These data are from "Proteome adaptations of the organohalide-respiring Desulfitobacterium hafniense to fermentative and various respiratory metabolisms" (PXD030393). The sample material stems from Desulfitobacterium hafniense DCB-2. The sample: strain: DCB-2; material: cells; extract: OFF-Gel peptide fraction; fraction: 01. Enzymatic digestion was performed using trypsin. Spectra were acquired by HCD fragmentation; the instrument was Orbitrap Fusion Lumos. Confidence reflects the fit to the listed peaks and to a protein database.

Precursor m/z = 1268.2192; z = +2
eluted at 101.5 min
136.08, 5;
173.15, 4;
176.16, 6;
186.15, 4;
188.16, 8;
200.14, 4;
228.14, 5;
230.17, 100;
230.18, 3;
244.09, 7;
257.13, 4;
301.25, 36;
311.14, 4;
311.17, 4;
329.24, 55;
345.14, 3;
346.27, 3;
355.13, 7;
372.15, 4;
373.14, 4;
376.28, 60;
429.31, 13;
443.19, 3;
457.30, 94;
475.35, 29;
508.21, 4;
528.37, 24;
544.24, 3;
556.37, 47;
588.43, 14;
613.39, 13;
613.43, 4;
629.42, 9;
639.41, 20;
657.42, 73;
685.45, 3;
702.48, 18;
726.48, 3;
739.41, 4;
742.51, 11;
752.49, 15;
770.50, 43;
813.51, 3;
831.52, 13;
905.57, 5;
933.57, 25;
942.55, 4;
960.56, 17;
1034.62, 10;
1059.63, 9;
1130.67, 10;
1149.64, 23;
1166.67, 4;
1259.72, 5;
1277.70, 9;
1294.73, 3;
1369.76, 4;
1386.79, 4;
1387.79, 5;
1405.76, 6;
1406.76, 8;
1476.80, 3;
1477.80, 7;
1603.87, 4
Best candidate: [TMT6plex]-VQVTIYTDQQAVEENLVK[TMT6plex]
Posterior probability: 0.99
Mods: a TMT 6/10/11-plex tag on the N-terminus and a TMT 6/10/11-plex tag on K18
Theoretical neutral mass: 2534.3998 Da
Matched intensity: 91%
Bonds covered: 17 of 17
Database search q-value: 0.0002
Taxon: Desulfitobacterium hafniense
Stretches of unproven order: none
Assignments:
136.08, 5 imm(Y);
173.15, 4 ?;
176.16, 6 ?;
186.15, 4 ?;
188.16, 8 ?;
200.14, 4 int QV-CO;
228.14, 5 int QV;
230.17, 100 cleaved tag;
230.18, 3 ?;
244.09, 7 int DQ;
257.13, 4 int QQ;
301.25, 36 a1;
311.14, 4 ?;
311.17, 4 ?;
329.24, 55 b1;
345.14, 3 int TDQ;
346.27, 3 ?;
355.13, 7 int EEN-H2O;
372.15, 4 int DQQ;
373.14, 4 int EEN;
376.28, 60 y1;
429.31, 13 a2;
443.19, 3 int DQQA;
457.30, 94 b2;
475.35, 29 y2;
508.21, 4 int YTDQ;
528.37, 24 a3;
544.24, 3 ?;
556.37, 47 b3;
588.43, 14 y3;
613.39, 13 ?;
613.43, 4 ?;
629.42, 9 a4;
639.41, 20 b4-H2O;
657.42, 73 b4;
685.45, 3 y4-NH3;
702.48, 18 y4;
726.48, 3 ?;
739.41, 4 ?;
742.51, 11 a5;
752.49, 15 b5-H2O;
770.50, 43 b5;
813.51, 3 y5-H2O;
831.52, 13 y5;
905.57, 5 a6;
933.57, 25 b6;
942.55, 4 y6-H2O;
960.56, 17 y6;
1034.62, 10 b7;
1059.63, 9 y7;
1130.67, 10 y8;
1149.64, 23 b8;
1166.67, 4 ?;
1259.72, 5 ?;
1277.70, 9 b9;
1294.73, 3 ?;
1369.76, 4 y10-NH3;
1386.79, 4 y10;
1387.79, 5 y10 13C;
1405.76, 6 b10;
1406.76, 8 b10 13C;
1476.80, 3 b11;
1477.80, 7 ?;
1603.87, 4 ?